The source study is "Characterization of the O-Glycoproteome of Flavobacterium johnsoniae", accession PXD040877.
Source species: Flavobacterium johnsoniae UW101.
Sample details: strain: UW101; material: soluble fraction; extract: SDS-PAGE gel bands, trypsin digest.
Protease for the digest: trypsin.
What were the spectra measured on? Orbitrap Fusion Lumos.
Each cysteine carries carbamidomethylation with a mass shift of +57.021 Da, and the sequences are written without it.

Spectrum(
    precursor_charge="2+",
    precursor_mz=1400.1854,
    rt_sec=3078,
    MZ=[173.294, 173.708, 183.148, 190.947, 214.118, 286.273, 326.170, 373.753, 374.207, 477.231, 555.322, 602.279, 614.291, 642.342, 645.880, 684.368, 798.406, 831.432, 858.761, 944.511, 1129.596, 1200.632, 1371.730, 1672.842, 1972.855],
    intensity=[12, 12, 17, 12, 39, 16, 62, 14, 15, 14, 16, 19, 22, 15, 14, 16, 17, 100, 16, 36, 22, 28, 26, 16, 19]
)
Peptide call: VNPIDFENSEGNLGIANAIFEH(ox)LAAK (very weak)
Assigned peaks:
831.432 → y7
326.170 → internal PID
214.118 → b2
944.511 → y8
1200.632 → y11
1129.596 → y10
602.279 → internal PIDFE
684.368 → y6
555.322 → y5